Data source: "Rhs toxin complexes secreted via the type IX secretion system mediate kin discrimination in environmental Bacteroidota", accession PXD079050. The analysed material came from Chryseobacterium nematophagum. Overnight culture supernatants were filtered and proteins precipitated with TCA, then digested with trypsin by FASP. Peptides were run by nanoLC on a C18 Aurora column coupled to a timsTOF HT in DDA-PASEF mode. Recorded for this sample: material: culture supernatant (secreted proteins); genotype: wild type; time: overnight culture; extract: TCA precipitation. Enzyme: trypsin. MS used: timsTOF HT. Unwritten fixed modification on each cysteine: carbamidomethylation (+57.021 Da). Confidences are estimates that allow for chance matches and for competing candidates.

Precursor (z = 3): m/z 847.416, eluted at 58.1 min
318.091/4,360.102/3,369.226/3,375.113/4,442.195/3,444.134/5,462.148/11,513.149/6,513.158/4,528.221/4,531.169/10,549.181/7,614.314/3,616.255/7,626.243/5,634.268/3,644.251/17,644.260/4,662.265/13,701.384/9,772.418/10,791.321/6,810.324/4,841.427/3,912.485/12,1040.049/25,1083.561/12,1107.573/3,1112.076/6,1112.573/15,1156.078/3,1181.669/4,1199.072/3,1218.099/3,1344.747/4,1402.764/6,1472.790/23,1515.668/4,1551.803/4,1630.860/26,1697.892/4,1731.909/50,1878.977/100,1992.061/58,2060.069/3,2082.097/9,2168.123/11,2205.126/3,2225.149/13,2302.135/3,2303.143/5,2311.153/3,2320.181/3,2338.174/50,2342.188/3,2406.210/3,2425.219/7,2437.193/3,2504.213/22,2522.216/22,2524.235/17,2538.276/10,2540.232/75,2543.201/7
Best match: DSDGSSLFTSAAGYRIPLSSSFFK (near certain)
Chemical formula: C114H170N28O38 | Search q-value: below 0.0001 | Precursor neutral mass: 2539.226 Da
What each peak is: 318.091: b3, 375.113: b4, 444.134: b5-H2O, 462.148: b5, 531.169: b6-H2O, 549.181: b6, 634.268: a7, 644.251: b7-H2O, 662.265: b7, 701.384: y12++, 772.418: y14++, 791.321: b8-H2O, 912.485: y8, 1040.049: y19++, 1083.561: y20++, 1112.076: y21++, 1181.669: y10, 1472.790: y13, 1515.668: b15, 1630.860: y15, 1731.909: y16, 1878.977: y17, 1992.061: y18, 2205.126: y21-H2O, 2320.181: y22-H2O, 2338.174: y22, 2425.219: y23, 2540.232: prec